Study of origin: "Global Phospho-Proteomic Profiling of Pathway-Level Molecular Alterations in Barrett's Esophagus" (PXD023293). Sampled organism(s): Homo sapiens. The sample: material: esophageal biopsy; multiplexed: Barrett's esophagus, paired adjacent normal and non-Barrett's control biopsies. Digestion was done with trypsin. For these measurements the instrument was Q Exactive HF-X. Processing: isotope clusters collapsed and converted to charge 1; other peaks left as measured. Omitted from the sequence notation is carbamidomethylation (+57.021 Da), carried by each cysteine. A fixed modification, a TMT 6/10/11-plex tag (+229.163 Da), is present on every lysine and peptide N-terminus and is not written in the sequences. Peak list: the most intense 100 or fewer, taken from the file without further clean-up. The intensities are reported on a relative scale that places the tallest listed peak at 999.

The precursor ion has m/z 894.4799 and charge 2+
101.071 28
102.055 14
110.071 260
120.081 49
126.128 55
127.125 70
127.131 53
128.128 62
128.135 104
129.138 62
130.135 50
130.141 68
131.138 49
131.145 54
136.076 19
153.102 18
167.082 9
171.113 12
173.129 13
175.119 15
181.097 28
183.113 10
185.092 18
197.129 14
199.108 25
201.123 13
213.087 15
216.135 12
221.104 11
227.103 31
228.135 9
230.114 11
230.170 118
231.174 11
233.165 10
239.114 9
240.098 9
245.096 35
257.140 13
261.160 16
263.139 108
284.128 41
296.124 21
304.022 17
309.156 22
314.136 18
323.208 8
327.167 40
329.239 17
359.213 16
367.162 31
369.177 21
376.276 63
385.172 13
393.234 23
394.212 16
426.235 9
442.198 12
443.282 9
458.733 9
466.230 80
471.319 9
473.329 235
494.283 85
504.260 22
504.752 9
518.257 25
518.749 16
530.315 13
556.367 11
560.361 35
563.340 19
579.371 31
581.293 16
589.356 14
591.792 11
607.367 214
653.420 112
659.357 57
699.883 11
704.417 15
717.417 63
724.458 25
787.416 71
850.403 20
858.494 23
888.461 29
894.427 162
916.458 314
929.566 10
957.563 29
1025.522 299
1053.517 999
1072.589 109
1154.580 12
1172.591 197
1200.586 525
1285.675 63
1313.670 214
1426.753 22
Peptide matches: {"VNSEQEHFLIVPF": "99%"}
PTMs: only the fixed ones
Calculated mass: 1786.9457 Da
Mass error: -0.2 ppm
Matched intensity: 66%
Source protein: Alpha-adducin (ADD1, P35611)
Protein positions: 173-185
Precursor neutral mass: 1786.945 Da
Peptide ends: one end was not made by the enzyme
Order not fixed by the main ion series: P12-F13
Fragment assignments:
1053.517 b7
1200.586 b8
916.458 b6
1025.522 a7
110.071 immonium H
1313.670 b9
1172.591 a8
230.170 cleaved tag
263.139 y2
128.135 reporter
787.416 b5
127.125 reporter
130.141 reporter
1285.675 a9
128.128 reporter
129.138 reporter
659.357 b4
126.128 reporter
131.145 reporter
127.131 reporter
130.135 reporter
120.081 immonium F
131.138 reporter
888.461 a6
101.071 immonium Q
518.257 b7-H2O++
1426.753 b10
329.239 b1
261.160 int. FL
518.749 b7-NH3++
102.055 immonium E
197.129 int. VP
530.315 b3
591.792 b8-H2O++
231.174 cleaved tag M+1
233.165 int. FL-CO
443.282 b2